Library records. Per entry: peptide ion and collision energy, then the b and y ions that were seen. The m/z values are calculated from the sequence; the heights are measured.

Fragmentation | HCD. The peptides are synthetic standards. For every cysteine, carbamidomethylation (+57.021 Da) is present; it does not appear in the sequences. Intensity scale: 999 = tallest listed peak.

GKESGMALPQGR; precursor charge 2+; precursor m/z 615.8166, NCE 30
175.1190	40	y1+
186.1237	596	b2+
232.1404	57	y2+
315.1663	315	b3+
360.1990	36	y3+
402.1983	137	b4+
457.2518	999	y4+
459.2198	59	b5+
523.2584	6	y10++
570.3358	313	y5+
587.3058	153	y11++
590.2603	150	b6+
641.3729	512	y6+
661.2974	129	b7+
772.4134	216	y7+
774.3815	295	b8+
829.4349	502	y8+
871.4342	6	b9+
916.4669	927	y9+
999.4928	11	b10+
1045.5095	848	y10+

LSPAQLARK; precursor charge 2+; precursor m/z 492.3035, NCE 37
147.1128	36	y1+
201.1234	146	b2+
303.2139	40	y2+
308.2005	40	y5++
343.7190	108	y6++
369.2133	6	b4+
374.2510	187	y3+
392.2454	999	y7++
435.7614	172	y8++
487.3351	324	y4+
615.3937	743	y5+
686.4308	801	y6+
783.4835	731	y7+
837.4941	7	b8+
870.5156	86	y8+

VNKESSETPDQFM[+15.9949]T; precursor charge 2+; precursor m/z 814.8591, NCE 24
120.0655	7	y1+
214.1186	66	b2+
267.1009	433	y2+
342.2136	61	b3+
414.1693	230	y3+
471.2562	141	b4+
542.2279	69	y4+
544.2487	16	b10++
558.2882	137	b5+
608.2780	60	b11++
645.3203	65	b6+
657.2549	27	y5+
681.8123	123	b12++
708.3034	31	y12++
754.3076	999	y6+
755.3300	414	b13++
765.3248	49	y13++
774.3629	334	b7+
855.3553	365	y7+
875.4105	532	b8+
972.4633	13	b9+
984.3979	24	y8+
1071.4299	53	y9+
1087.4902	92	b10+
1158.4619	30	y10+
1215.5488	148	b11+
1287.5045	19	y11+
1362.6172	136	b12+
1415.5995	29	y12+

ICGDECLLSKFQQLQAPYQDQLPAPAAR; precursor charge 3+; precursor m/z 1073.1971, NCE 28
175.1190	95	y1+
246.1561	43	y2+
274.1220	176	b2+
317.1932	11	y3+
331.1435	29	b3+
414.2459	256	y4+
446.1704	66	b4+
575.2130	79	b5+
582.3358	999	y6+
663.8437	226	y12++
695.4199	165	y7+
699.3622	114	y13++
726.3365	32	b12++
735.2437	104	b6+
790.3658	71	b13++
823.4785	221	y8+
846.9078	32	b14++
848.3277	149	b7+
910.9371	19	b15++
938.5054	199	y9+
946.4557	44	b16++
961.4117	81	b8+
1066.5640	128	y10+
1085.5739	25	y19++
1129.0898	31	y20++
1140.5430	10	b19++
1176.5387	22	b10+
1185.6318	19	y21++
1229.6273	85	y11+
1323.6072	34	b11+
1326.6801	827	y12+
1386.7106	10	y24++
1397.7172	263	y13+
1402.6727	11	b24++
1451.6658	28	b12+
1472.7347	31	y26++
1525.7758	89	y14+
1579.7244	26	b13+
1638.8599	29	y15+
1692.8083	17	b14+
1820.8669	12	b15+
1891.9041	28	b16+

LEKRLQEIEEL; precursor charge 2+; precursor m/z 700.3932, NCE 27
132.1019	87	y1+
243.1339	384	b2+
261.1445	69	y2+
390.1871	71	y3+
449.2613	75	b7++
503.2711	30	y4+
505.8033	148	b8++
527.3300	26	b4+
570.3246	473	b9++
579.3299	183	y9++
634.8459	999	b10++
640.4141	39	b5+
643.8512	112	y10++
768.4727	135	b6+
897.5153	249	b7+
1010.5993	358	b8+
1029.5575	41	y8+
1139.6418	315	b9+
1157.6525	64	y9+
1268.6844	56	b10+

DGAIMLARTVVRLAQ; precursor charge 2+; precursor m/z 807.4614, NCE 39
147.0764	979	y1+
173.0557	264	b2+
218.1135	135	y2+
244.0928	999	b3+
357.1768	356	b4+
488.2173	122	b5+
642.3663	295	b12++
685.9186	341	y12++
749.9479	973	y14++
786.4832	249	y7+
1028.5558	87	b10+

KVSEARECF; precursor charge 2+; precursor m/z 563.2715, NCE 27
166.0863	12	y1+
228.1707	106	b2+
315.2027	14	b3+
326.1169	26	y2+
400.7167	3	b7++
444.2453	23	b4+
449.6898	5	y7++
455.1595	4	y3+
480.7320	62	b8++
499.2240	9	y8++
515.2824	8	b5+
611.2606	25	y4+
671.3835	10	b6+
682.2977	122	y5+
800.4261	16	b7+
811.3403	67	y6+
898.3723	999	y7+
960.4567	5	b8+
997.4407	407	y8+

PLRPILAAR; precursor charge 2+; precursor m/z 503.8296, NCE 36
175.1190	785	y1+
211.1441	331	b2+
246.1561	30	y2+
289.1947	33	b5++
317.1932	36	y3+
367.2452	211	b3+
398.7612	58	y7++
430.2773	58	y4+
455.3033	101	y8++
464.2980	31	b4+
577.3820	44	b5+
640.4141	999	y6+
690.4661	154	b6+
761.5032	228	b7+
832.5403	150	b8+